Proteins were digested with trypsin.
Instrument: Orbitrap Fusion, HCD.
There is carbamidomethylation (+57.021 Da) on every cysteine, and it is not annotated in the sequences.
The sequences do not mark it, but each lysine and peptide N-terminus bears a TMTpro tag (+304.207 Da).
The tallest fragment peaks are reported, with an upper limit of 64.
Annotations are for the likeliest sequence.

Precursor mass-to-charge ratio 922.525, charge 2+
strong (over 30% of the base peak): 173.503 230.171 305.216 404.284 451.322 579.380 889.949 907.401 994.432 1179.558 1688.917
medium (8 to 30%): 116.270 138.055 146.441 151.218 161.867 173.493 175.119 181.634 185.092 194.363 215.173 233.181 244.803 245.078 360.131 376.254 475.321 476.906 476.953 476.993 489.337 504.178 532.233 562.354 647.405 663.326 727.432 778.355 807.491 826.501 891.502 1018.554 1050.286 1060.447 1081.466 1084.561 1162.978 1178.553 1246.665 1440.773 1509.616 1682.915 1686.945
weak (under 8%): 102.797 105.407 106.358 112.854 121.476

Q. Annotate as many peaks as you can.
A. {"451.322": "y1 +K", "727.432": "y3 +Q(deam)F", "826.501": "y4 +V", "1440.773": "y11", "404.284": "b1 +V", "475.321": "b2 +A", "1018.554": "b8", "1246.665": "b10 +VQ(deam)", "305.216": "tag ion"}

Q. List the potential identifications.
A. VAGQDGSVVQ(deam)FK
Certainty: 90%